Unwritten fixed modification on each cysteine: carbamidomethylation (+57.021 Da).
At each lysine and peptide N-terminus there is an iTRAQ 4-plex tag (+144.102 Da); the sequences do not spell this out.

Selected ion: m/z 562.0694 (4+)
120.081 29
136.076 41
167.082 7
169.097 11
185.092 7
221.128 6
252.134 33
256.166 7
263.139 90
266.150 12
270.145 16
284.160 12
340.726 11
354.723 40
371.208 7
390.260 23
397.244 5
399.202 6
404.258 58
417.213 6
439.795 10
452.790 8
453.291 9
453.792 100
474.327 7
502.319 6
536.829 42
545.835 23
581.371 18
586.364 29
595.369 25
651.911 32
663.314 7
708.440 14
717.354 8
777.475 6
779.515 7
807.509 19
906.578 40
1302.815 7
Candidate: GKPHVVPSVLPATFYTPF - 99%
PTMs: only the fixed ones
Formula: C104[13C]6H165N23[15N]2O25
Calculated monoisotopic mass: 2244.2550 Da
Error: -2.9 ppm
Bond coverage: 9 of 17
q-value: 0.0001
Taxon: Mus musculus
Measured neutral mass: 2244.248 Da
Specificity: one end was not made by the enzyme
Interpreted peaks: imm F 120.081; imm Y 136.076; int(PS-H2O) 167.082; int(PA) 169.097; int(PS) 185.092; int(PAT-H2O) 252.134; y(2) 263.139; int(VPS-H2O) 266.150; int(PAT) 270.145; int(VPS) 284.160; b(4)++ 354.723; b(9)+++ 397.244; b(5)++ 404.258; int(PATF) 417.213; b(6)++ 453.792; b(2) 474.327; b(7)++ 502.319; b(8)-H2O++ 536.829; b(8)++ 545.835; b(9)-H2O++ 586.364; b(9)++ 595.369; b(10)++ 651.911; b(4) 708.440; b(13)-H2O++ 777.475; a(5) 779.515; b(5) 807.509; b(6) 906.578; b(10) 1302.815

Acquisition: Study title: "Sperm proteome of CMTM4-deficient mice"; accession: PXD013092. The sample under study is from Mus musculus. Sample conditions: material: sperm; itraq mix: Cmtm4 knockout and wild type. Cleavage enzyme: trypsin. Note that the instrument was Q Exactive.